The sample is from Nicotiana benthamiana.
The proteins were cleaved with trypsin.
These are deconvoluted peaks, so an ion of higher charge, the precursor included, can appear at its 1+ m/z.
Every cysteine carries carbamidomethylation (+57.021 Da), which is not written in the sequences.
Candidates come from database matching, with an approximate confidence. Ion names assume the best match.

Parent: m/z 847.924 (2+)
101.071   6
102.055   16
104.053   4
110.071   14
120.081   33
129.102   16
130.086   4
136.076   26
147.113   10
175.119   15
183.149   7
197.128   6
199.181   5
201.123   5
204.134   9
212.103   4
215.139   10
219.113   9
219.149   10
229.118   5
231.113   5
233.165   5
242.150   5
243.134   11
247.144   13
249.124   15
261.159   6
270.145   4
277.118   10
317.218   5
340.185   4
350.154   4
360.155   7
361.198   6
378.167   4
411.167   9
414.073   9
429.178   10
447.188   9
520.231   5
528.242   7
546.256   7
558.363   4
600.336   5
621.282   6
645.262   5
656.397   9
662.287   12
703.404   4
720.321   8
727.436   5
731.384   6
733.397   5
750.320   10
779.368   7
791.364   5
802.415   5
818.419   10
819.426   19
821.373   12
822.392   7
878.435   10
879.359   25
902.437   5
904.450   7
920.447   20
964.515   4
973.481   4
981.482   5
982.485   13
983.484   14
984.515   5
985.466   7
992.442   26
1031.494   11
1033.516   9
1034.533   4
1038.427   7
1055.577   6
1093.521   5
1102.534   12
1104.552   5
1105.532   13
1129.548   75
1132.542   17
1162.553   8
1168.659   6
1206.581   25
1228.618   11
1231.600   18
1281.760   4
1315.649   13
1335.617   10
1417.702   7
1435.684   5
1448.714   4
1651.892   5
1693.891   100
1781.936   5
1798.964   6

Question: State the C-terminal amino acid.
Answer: Arginine (R).

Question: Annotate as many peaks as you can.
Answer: 175.119 y1 +R, 520.231 y4 +GCQ, 621.282 y5 +T, 750.320 y6 +E, 879.359 y7 +E, 992.442 y8 +I, 1105.532 y9 +L, 1206.581 y10 +T, 1335.617 y11 +E, 1448.714 y12 +L, 247.144 b2 +VF, 703.404 b6, 219.149 a2, 101.071 immonium Q, 102.055 immonium E, 120.081 immonium F

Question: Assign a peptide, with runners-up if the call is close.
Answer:
- VFLETLIEETGCQR, 0.99

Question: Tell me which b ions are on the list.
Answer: b2 and b6.

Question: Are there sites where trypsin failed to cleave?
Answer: None were missed.